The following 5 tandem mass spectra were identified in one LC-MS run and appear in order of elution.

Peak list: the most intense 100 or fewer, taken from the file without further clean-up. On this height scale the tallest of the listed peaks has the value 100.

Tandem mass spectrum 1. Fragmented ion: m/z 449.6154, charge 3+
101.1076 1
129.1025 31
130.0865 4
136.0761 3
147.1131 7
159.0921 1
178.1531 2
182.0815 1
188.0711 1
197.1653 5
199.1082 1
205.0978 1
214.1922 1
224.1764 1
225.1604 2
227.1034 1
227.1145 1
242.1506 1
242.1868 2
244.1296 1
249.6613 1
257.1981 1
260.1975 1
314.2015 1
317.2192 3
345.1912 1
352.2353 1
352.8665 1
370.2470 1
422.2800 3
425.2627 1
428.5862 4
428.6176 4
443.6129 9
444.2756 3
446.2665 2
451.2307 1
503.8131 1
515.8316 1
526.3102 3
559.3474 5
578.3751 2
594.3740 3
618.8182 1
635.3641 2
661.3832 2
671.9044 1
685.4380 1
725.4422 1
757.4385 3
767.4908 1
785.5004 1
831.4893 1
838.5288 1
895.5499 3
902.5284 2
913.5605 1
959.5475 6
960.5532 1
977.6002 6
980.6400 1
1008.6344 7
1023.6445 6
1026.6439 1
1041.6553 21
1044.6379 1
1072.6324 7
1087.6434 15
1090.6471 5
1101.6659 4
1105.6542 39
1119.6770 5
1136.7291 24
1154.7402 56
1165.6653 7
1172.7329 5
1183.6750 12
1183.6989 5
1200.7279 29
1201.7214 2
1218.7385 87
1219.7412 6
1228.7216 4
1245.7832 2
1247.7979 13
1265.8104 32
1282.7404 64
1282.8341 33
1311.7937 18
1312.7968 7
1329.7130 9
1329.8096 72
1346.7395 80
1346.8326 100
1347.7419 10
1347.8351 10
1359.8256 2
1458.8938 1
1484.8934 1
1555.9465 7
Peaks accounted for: {"101.1076": "a(1)", "129.1025": "y(1)-H2O", "130.0865": "y(1)-NH3", "147.1131": "y(1)", "214.1922": "a(2)", "224.1764": "b(2)-H2O", "225.1604": "b(2)-NH3", "242.1868": "b(2)", "260.1975": "y(2)", "314.2015": "b(5)^2+", "317.2192": "y(3)", "352.2353": "b(3)-H2O", "370.2470": "b(3)", "443.6129": "parent-H2O^3+", "838.5288": "b(7)-CH4SO", "902.5284": "b(7)", "977.6002": "y(8)", "1023.6445": "b(9)-CH4SO", "1041.6553": "y(9)-CH4SO", "1087.6434": "b(9)", "1105.6542": "y(9)", "1136.7291": "b(10)-CH4SO", "1154.7402": "y(10)-CH4SO", "1172.7329": "a(10)", "1183.6989": "b(10)-NH3", "1200.7279": "b(10)", "1201.7214": "b(10) isotope", "1218.7385": "y(10)", "1219.7412": "y(10) isotope", "1346.8326": "parent", "1347.8351": "parent isotope"}
First choice: KLQTRKM[+15.9949]KGLK
Reliability: 99%
Close rivals: none
Modifications: oxidation on M7 | Calculated mass: 1345.8228 Da | Bond coverage: 8 of 10

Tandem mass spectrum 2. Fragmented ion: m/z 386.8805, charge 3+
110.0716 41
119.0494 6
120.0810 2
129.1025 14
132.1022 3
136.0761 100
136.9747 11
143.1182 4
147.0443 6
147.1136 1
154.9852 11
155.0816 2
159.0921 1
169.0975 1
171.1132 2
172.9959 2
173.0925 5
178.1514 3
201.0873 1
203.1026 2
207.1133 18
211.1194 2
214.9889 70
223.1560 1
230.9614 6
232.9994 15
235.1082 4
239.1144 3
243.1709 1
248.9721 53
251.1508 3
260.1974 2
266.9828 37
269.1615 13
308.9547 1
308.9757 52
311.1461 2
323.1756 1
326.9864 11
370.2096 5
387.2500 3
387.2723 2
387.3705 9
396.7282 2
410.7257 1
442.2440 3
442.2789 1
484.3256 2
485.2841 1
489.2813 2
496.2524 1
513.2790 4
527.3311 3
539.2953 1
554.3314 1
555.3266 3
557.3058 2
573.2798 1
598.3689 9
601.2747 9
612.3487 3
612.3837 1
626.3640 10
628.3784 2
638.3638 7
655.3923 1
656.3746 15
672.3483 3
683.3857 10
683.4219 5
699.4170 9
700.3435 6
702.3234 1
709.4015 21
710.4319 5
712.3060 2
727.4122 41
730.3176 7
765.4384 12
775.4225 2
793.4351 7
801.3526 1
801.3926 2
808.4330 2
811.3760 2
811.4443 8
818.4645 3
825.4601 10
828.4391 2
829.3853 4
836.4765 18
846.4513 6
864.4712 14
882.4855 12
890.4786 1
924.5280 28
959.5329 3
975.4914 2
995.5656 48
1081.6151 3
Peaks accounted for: {"110.0716": "immonium H", "132.1022": "y(1)", "136.0761": "immonium Y", "207.1133": "a(2)", "235.1082": "b(2)", "251.1508": "y(2)-H2O", "269.1615": "y(2)", "370.2096": "y(3)", "442.2440": "internal AVDR", "442.2789": "internal RAIT", "489.2813": "y(9)-H2O^2+", "554.3314": "y(5)", "710.4319": "y(6)", "808.4330": "y(7)-NH3", "825.4601": "y(7)", "890.4786": "b(8)", "924.5280": "y(8)", "995.5656": "y(9)"}
First choice: YAVDRAITHL
Reliability: 99%
Close rivals: none
Modifications: none | Calculated mass: 1157.6193 Da | Bond coverage: 8 of 9

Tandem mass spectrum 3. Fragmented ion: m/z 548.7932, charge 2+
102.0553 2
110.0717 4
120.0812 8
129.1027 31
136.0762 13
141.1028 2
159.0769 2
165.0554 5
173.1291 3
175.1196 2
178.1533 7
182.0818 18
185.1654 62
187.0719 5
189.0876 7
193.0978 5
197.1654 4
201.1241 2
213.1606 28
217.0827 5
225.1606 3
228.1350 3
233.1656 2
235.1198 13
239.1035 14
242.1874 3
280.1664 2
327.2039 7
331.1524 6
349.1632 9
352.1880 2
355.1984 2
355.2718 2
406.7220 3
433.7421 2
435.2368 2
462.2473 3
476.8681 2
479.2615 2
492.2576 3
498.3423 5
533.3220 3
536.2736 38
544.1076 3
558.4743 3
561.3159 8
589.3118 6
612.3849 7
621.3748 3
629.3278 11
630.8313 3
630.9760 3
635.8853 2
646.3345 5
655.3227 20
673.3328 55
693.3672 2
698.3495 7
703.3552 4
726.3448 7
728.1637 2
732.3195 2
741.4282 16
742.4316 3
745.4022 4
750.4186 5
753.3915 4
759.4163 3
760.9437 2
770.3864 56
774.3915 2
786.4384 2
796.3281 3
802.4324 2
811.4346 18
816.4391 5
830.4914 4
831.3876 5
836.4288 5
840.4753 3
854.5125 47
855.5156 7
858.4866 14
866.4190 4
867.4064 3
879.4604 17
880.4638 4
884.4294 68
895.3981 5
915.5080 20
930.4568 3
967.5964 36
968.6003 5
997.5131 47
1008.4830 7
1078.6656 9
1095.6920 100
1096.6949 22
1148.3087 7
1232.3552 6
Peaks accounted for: {"110.0717": "immonium H", "136.0762": "immonium Y", "173.1291": "internal SL-CO", "182.0818": "y(1)", "185.1654": "a(2)", "201.1241": "internal SL", "213.1606": "b(2)", "228.1350": "internal LN", "235.1198": "internal PH", "239.1035": "y(2)", "327.2039": "b(3)", "349.1632": "internal NPH", "352.1880": "y(3)", "355.1984": "internal PSLG", "435.2368": "internal HPSL", "462.2473": "internal LNPH", "533.3220": "a(5)", "536.2736": "y(5)", "561.3159": "b(5)", "589.3118": "internal PHPSLG", "655.3227": "y(6)-H2O", "673.3328": "y(6)", "745.4022": "b(7)", "770.3864": "y(7)", "830.4914": "a(8)", "840.4753": "b(8)-H2O", "858.4866": "b(8)", "866.4190": "y(8)-H2O", "867.4064": "y(8)-NH3", "884.4294": "y(8)", "915.5080": "b(9)", "997.5131": "y(9)"}
First choice: VLNPHPSLGY
Reliability: 99%
Close rivals: none
Modifications: none | Calculated mass: 1095.5713 Da | Bond coverage: 8 of 9
Probably co-isolated: SEEETRVVF, charge 2, m/z 548.27; its peaks: b(2) 217.0827, y(5) 621.3748, b(6) 732.3195, y(6) 750.4186, b(7) 831.3876, y(7) 879.4604, b(8) 930.4568

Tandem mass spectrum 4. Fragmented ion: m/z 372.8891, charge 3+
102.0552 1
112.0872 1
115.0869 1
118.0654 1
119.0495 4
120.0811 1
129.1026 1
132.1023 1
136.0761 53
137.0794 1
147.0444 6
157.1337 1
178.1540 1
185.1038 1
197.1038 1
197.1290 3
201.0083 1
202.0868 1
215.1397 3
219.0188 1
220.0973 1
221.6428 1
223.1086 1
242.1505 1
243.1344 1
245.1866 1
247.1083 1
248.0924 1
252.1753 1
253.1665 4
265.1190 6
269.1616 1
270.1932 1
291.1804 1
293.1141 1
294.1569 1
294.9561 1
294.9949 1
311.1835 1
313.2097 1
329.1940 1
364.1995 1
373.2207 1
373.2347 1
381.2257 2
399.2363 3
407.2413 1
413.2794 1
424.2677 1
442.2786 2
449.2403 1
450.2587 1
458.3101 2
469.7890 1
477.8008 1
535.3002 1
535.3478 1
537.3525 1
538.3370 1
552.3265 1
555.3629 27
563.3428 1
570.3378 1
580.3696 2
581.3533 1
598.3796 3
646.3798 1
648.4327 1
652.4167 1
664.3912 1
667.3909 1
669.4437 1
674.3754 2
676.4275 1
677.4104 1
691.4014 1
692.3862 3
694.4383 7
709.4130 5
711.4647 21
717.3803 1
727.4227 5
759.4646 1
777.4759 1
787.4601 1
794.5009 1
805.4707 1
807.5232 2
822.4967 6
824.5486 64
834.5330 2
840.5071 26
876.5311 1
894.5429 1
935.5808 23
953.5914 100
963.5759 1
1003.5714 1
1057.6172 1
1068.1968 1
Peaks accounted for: {"102.0552": "immonium E", "112.0872": "immonium R-NH3", "132.1023": "y(1)", "136.0761": "immonium Y", "137.0794": "immonium Y isotope", "215.1397": "internal EI-CO", "243.1344": "internal EI", "245.1866": "y(2)", "265.1190": "a(2)", "270.1932": "internal IR", "293.1141": "b(2)", "311.1835": "internal RPG", "381.2257": "internal EIR-H2O", "399.2363": "internal EIR", "424.2677": "internal IRPG", "458.3101": "y(4)", "538.3370": "y(5)-NH3", "555.3629": "y(5)", "694.4383": "y(6)-NH3", "711.4647": "y(6)", "807.5232": "y(7)-NH3", "824.5486": "y(7)", "935.5808": "y(8)-H2O", "953.5914": "y(8)"}
First choice: YEIRPGRLL
Reliability: 99%
Close rivals: none
Modifications: none | Calculated mass: 1115.6451 Da | Bond coverage: 7 of 8

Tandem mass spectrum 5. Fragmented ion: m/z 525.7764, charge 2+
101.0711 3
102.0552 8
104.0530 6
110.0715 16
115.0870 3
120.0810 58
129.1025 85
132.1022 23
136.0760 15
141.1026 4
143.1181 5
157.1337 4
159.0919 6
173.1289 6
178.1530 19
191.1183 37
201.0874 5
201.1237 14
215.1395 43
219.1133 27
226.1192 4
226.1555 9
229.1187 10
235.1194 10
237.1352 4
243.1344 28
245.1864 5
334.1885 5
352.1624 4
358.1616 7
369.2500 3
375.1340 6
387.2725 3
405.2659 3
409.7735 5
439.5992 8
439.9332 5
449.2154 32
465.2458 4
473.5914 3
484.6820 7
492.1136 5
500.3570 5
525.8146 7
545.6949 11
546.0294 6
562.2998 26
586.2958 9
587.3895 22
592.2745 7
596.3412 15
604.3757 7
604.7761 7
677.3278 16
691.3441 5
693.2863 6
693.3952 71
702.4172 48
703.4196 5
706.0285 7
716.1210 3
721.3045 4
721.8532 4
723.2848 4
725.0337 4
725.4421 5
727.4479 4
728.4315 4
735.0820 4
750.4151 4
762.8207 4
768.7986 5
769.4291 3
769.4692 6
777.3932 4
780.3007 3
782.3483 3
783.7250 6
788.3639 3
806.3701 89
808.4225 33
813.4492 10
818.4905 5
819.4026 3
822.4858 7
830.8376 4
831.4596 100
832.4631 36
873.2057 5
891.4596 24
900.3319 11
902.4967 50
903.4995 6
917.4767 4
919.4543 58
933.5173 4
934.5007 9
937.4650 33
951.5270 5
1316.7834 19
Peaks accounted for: {"102.0552": "immonium E", "110.0715": "immonium H", "132.1022": "y(1)", "215.1395": "a(2)", "243.1344": "b(2)", "245.1864": "y(2)", "334.1885": "internal PHV", "352.1624": "internal HVD", "358.1616": "b(3)", "449.2154": "internal DPHV", "465.2458": "internal HVDI", "562.2998": "internal PHVDI", "592.2745": "b(5)", "596.3412": "y(5)", "691.3441": "b(6)", "693.3952": "y(6)", "788.3639": "b(7)-H2O", "806.3701": "b(7)", "808.4225": "y(7)", "891.4596": "a(8)", "919.4543": "b(8)", "937.4650": "y(8)"}
First choice: LEDPHVDII
Reliability: 99%
Close rivals: none
Modifications: none | Calculated mass: 1049.5393 Da | Bond coverage: 8 of 8
Probably co-isolated: FAEDSLRVI, charge 2, m/z 525.28; its peaks: b(2) 219.1133, y(3) 387.2725, y(4) 500.3570, y(5) 587.3895, y(6) 702.4172, b(7) 819.4026, y(7) 831.4596, y(8) 902.4967

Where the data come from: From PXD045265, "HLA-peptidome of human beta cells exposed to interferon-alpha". The sample derives from Homo sapiens. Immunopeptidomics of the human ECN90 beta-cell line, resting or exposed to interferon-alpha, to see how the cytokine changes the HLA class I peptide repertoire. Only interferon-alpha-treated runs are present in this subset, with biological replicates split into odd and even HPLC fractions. The sample: strain: ECN90 beta-cell line; material: pancreatic beta cells; treatment: interferon-alpha; fraction: even HPLC fractions pool. Protease: none. Note that the instrument was Q Exactive HF.